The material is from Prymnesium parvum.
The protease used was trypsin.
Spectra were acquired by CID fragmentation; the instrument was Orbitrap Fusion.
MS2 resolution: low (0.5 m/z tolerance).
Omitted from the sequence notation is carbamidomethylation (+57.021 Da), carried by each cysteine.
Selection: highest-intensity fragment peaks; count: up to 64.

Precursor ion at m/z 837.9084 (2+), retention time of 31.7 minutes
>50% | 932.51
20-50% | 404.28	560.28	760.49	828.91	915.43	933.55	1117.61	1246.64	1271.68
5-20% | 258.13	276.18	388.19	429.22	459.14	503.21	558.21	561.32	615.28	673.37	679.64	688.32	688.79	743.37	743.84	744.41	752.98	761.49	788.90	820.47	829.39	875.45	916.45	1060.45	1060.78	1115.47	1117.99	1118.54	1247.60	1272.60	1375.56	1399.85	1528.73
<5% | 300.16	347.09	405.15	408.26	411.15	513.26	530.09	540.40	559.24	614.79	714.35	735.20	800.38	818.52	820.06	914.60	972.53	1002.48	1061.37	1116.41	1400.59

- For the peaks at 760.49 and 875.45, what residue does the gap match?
  The separation is 114.96, consistent with aspartate (D) at residue mass 115.03.

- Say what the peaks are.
  258.13 y2-H2O, 276.18 y2, 300.16 b3, 347.09 y3, 404.28 y4, 405.15 y4 M+1, 411.15 b4-H2O, 429.22 b4, 503.21 y5, 540.40 b5-H2O, 558.21 b5, 559.24 b5 M+1, 560.28 y6, 561.32 y6 M+1, 614.79 y13-H2O^2, 615.28 b6, 673.37 y7, 688.32 y14^2, 743.37 b7, 743.84 y15-H2O^2, 752.98 y15^2, 760.49 y8, 761.49 y8 M+1, 800.38 b8, 828.91 parent-H2O^2, 875.45 y9, 914.60 y10-H2O, 915.43 b9, 916.45 b9 M+1, 932.51 y10, 933.55 y10 M+1, 1002.48 b10, 1060.45 y11, 1115.47 b11, 1116.41 b11 M+1, 1117.61 y12, 1246.64 y13, 1247.60 y13 M+1, 1271.68 b13, 1272.60 b13 M+1, 1375.56 y14, 1399.85 b15, 1528.73 b16

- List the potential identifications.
  VAEEEGKGDSLGVGAEK
Estimated confidence: 0.99

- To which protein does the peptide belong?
  Small ribosomal subunit protein eS1 (AB1Y20_008454, A0AB34IT31), residues 245 to 261 (not unique: other genes encoding it, 1).

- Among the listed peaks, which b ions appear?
  b3, b4, b5, b6, b7, b8, b9, b10, b11, b13, b15 and b16.

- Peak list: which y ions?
  y2, y3, y4, y5, y6, y7, y8, y9, y10, y11, y12, y13, y14 and y15.